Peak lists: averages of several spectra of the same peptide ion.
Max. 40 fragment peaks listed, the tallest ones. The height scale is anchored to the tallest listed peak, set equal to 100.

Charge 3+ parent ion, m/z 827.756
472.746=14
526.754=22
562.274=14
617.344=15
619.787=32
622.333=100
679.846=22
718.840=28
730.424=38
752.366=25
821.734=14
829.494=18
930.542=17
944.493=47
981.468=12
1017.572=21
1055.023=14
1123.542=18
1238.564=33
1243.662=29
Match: VIC[Carbamidomethyl]HELTQAADPESTVLEDLIK (very strong)
Modified residues: carbamidomethylation on C3
Formula: C107H177N27O38S
Theoretical neutral mass: 2480.2469 Da
Cleavages seen: 11 of 21
Order taken from the database: V1-C3, H4-L6, T7-Q8, P12-E13, E18-K22
Peak assignments: 526.754 b9^2, 562.274 b10^2, 617.344 y5, 619.787 b11^2, 622.333 y11^2, 679.846 y12^2, 730.424 y6, 752.366 b6, 821.734 precursor-18^3, 829.494 y7, 930.542 y8, 981.468 b8, 1017.572 y9, 1055.023 y19^2, 1123.542 b10, 1238.564 b11, 1243.662 y11

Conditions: Species sampled: Zea mays. Note that fragmentation was by CID.